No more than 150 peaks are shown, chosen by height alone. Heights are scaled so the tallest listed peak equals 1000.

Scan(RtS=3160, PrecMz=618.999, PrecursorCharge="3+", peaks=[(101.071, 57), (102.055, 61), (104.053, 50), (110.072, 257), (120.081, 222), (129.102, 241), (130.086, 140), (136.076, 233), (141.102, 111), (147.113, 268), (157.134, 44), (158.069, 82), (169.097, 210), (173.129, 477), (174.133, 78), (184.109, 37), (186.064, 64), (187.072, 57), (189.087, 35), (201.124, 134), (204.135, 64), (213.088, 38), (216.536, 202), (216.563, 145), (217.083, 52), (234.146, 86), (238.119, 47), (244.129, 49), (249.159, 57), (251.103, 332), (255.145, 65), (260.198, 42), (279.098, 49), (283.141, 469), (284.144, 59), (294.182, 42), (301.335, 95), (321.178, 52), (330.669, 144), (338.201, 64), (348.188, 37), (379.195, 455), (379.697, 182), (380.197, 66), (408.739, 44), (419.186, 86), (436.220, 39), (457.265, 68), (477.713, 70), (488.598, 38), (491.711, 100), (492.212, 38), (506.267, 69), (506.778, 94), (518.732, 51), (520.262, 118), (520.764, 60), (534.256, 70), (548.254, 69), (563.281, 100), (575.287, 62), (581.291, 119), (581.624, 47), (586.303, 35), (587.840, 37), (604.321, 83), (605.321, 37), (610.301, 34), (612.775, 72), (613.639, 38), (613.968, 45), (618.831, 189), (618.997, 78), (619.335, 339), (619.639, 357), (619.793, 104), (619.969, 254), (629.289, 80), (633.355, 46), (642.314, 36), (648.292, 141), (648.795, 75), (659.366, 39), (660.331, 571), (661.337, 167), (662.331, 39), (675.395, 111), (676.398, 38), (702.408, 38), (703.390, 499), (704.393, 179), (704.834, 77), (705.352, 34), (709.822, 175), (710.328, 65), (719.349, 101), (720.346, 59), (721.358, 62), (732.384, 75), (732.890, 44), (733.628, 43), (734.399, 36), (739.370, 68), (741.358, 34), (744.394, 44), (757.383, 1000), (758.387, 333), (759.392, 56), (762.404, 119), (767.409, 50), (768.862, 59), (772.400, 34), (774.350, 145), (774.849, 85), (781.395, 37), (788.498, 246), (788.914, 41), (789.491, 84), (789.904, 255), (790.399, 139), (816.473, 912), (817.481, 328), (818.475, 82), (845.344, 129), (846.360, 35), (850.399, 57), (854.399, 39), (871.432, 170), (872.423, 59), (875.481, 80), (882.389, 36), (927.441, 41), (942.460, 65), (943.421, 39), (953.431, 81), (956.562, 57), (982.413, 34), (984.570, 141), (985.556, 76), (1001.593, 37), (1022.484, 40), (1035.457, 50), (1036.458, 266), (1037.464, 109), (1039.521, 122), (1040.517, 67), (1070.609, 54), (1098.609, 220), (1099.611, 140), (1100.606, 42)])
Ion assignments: 120.081 immonium F, 129.102 y1-18, 130.086 y1-17, 141.102 PA-28 internal, 147.113 y1, 169.097 PA internal, 173.129 TV-28 internal, 174.133 TV-28 internal+i, 201.124 TV internal, 204.135 y2, 283.141 PAN internal, 284.144 PAN internal+i, 330.669 y8^2, 348.188 y4, 379.195 y9^2, 379.697 y9^2+i, 380.197 y9^2+2i, 408.739 b8^2, 436.220 y10^2, 457.265 b9^2, 520.262 y12^2, 520.764 y12^2+i, 563.281 y7, 586.303 b6-18, 604.321 b6, 605.321 b6+i, 618.997 precursor^3, 642.314 y8-18, 660.331 y8, 661.337 y8+i, 675.395 a7, 676.398 a7+i, 703.390 b7, 704.393 b7+i, 732.384 y17-17^2, 732.890 y17-17^2+i, 739.370 y9-18, 757.383 y9, 758.387 y9+i, 759.392 y9+2i, 816.473 b8, 817.481 b8+i, 854.399 y10-17, 871.432 y10, 942.460 y11, 956.562 a10, 984.570 b10, 1022.484 y12-17, 1039.521 y12, 1040.517 y12+i, 1070.609 a11, 1098.609 b11, 1099.611 b11+i, 1100.606 b11+2i
Assignment: AFRGATVLPANPPGSAGSGK (99%)
Modified residues: none | Molecular formula: C81H131N25O25 | Intensity explained: 53% | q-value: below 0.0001 | Source protein: Oxysterol-binding protein 1 (Osbp, Q3B7Z2) | Position in protein: 319-338 | Measured neutral mass: 1853.975 Da

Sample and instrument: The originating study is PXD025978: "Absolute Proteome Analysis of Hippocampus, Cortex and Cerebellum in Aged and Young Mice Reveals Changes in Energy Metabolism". Source species: Mus musculus. Experimental condition: strain: C57BL/10J; extract: SDS lysate, MED FASP LysC and trypsin digest. Proteolysis: trypsin. MS/MS on Q Exactive HF, fragmentation by HCD.